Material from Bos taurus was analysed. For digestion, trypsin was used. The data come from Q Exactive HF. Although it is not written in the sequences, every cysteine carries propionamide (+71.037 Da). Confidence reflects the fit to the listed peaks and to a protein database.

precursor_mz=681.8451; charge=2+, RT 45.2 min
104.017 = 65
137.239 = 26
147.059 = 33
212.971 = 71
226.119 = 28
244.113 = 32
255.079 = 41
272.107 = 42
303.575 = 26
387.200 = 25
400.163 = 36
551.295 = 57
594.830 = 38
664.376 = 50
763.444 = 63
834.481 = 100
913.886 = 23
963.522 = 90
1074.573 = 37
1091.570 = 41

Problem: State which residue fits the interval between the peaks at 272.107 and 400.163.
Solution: The gap is 128.056, which matches glutamine (Q), residue mass 128.059.

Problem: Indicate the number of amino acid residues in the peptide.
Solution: Its length is 11 residues.

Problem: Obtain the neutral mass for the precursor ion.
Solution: Multiplying (m/z − 1.00728) by 2 gives a neutral mass of 1361.676 Da.

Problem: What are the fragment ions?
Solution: [(551.295, "y4"), (664.376, "y5"), (763.444, "y6"), (834.481, "y7"), (963.522, "y8"), (1091.570, "y9"), (594.830, "y10++"), (272.107, "b2"), (400.163, "b3"), (387.200, "y3-NH3"), (1074.573, "y9-NH3"), (147.059, "a1"), (244.113, "a2"), (226.119, "internal-PQ")]

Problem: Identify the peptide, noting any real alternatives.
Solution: CPQEAVIFQTR (prob. 99%)

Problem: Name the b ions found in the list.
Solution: b2 and b3.

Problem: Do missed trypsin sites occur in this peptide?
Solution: No, none.

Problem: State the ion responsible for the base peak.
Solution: That peak, m/z 834.481, is y7: the last 7 residues (AVIFQTR), charge 1+.

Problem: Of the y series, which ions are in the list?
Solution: y4, y5, y6, y7, y8, y9 and y10.